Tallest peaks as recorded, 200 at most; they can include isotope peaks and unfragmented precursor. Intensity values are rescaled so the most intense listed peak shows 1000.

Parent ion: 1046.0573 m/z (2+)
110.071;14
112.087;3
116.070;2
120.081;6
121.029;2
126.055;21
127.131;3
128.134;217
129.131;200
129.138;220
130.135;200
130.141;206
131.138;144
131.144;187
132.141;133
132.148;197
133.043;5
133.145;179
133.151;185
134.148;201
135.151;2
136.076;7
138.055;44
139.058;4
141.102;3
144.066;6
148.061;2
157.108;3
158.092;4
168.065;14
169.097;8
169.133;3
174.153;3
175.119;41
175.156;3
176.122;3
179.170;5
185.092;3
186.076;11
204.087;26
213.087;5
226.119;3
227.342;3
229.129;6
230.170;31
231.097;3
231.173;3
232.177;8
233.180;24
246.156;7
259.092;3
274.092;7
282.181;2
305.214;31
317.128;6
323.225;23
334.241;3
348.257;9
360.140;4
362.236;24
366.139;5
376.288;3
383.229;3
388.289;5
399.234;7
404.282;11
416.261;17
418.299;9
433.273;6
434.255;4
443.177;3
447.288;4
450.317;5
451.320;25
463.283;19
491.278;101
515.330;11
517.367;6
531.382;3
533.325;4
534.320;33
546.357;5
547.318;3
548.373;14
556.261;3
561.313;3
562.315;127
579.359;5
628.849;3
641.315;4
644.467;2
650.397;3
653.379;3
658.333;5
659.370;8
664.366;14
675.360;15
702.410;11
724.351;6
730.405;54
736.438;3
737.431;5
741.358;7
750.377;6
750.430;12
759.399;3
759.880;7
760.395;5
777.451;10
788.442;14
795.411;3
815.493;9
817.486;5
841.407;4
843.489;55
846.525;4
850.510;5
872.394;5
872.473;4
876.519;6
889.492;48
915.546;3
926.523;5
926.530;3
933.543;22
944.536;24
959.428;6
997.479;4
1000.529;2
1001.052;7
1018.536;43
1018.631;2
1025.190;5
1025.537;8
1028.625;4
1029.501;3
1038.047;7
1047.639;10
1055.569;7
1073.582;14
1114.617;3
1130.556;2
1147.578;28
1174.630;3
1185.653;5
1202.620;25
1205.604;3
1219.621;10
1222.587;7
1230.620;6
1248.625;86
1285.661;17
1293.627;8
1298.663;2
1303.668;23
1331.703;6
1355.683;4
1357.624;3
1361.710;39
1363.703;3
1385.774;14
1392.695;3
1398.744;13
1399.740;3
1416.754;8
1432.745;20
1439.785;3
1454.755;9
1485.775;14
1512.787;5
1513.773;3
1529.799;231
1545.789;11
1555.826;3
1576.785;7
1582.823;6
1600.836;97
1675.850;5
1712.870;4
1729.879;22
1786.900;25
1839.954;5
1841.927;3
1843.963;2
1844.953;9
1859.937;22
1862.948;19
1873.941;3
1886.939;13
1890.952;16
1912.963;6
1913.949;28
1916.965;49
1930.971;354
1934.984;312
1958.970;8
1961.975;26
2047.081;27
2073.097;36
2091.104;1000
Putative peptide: [TMTpro]-GEAPAITEETLC[Carbamidomethyl]VGLAR, very strong
Modified residues: a TMTpro tag on the N-terminus and carbamidomethylation on C12 | Molecular formula: C83[13C]7H152N22[15N]2O30S | Explained intensity: 73% | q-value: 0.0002 | Source protein: diphthine methyl ester synthase (Dph5, F7F6W5) | Location: 208-224 | Species: Rattus norvegicus | Stretches of unproven order: G14-L15
Peak assignments: 2091.104 [precursor] | 1529.799 [y14] | 129.138 [reporter ion] | 128.134 [reporter ion] | 130.141 [reporter ion] | 134.148 [reporter ion] | 129.131 [reporter ion] | 130.135 [reporter ion] | 132.148 [reporter ion] | 131.144 [reporter ion] | 133.151 [reporter ion] | 133.145 [reporter ion] | 131.138 [reporter ion] | 132.141 [reporter ion] | 562.315 [b3] | 491.278 [b2] | 1600.836 [y15] | 1248.625 [y11] | 843.489 [b6] | 730.405 [b5] | 889.492 [y8] | 1018.536 [y9] | 175.119 [y1] | 1361.710 [y12] | 534.320 [a3] | 305.214 [whole tag] | 1147.578 [y10] | 1202.620 [b9] | 944.536 [b7] | 362.236 [b1] | 1303.668 [b10] | 1729.879 [y16] | 1432.745 [y13] | 463.283 [a2] | 416.261 [y4] | 1285.661 [b10-H2O] | 675.360 [y6] | 788.442 [y7] | 1073.582 [b8] | 1398.744 [b11-H2O] | 515.330 [y5] | 702.410 [a5] | 815.493 [a6] | 659.370 [b4] | 1416.754 [b11] | 399.234 [y4-NH3] | 246.156 [y2] | 1055.569 [b8-H2O] | 1576.785 [b12] | 1582.823 [y15-H2O] | 317.128 [internal C[Carbamidomethyl]VG] | 229.129 [y2-NH3] | 1230.620 [y11-H2O] | 133.043 [imm(C(cam))] | 926.523 [b7-H2O] | 1675.850 [b13] | 658.333 [y6-NH3] | 360.140 [internal TEE] | 641.315 [internal PAITEE] | 872.473 [y8-NH3] | 158.092 [y1-NH3] | 1399.740 [b11-H2O 13C] | 383.229 [internal PAIT] | 334.241 [a1] | 176.122 [y1 13C] | 112.087 [imm(R-NH3)] | 1174.630 [a9] | 157.108 [y1-H2O] | 127.131 [reporter ion] | 282.181 [internal PAI] | 1130.556 [y10-NH3] | 135.151 [reporter ion] | 1000.529 [y9-H2O]

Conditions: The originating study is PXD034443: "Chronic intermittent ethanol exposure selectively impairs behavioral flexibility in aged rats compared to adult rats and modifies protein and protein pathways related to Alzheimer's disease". Species: Rattus norvegicus. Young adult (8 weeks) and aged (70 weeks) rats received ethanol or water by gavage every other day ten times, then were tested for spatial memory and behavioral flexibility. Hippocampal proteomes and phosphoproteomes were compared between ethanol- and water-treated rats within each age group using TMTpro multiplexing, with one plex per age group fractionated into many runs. Conditions of this sample: material: hippocampus; time: aged (70 weeks old at start); tmt mix: ethanol gavage and water gavage rats; fraction: 17. The protein sample was treated with trypsin for digestion. The mass spectrometer used for acquisition was Q Exactive HF.